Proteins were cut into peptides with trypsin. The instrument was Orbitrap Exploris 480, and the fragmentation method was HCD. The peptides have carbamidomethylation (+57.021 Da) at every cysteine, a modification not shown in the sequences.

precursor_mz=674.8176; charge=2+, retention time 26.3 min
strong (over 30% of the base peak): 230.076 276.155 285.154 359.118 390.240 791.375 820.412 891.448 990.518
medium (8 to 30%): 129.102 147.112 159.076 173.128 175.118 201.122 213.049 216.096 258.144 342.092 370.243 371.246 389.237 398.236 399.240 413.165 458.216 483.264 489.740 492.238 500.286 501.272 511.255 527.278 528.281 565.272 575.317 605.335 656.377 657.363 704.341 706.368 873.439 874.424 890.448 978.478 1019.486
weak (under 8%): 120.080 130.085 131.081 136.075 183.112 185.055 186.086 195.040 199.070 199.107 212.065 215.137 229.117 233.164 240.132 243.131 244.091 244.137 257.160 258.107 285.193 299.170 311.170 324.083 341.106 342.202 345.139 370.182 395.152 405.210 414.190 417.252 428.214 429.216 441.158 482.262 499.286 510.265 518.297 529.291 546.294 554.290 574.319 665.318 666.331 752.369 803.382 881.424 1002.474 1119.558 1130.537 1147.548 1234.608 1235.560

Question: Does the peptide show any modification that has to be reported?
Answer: No reportable modification.

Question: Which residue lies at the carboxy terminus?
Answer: The residue is arginine (R).

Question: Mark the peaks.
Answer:
175.118: y_1
405.210: y_3
492.238: y_4
706.368: y_6
820.412: y_7
891.448: y_8
990.518: y_9
1119.558: y_10
230.076: b_2
359.118: b_3
803.382: y_7-NH3
873.439: y_8-H2O
874.424: y_8-NH3
212.065: b_2-H2O
213.049: b_2-NH3
341.106: b_3-H2O
342.092: b_3-NH3
441.158: b_4-NH3
285.154: int. VAN

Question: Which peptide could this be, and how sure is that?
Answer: DNEVANTLSETR [very high, 99%]

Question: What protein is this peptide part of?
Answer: Chondroitin sulfate proteoglycan 4 (cpg-24, Q8WSN8), residues 169 to 180.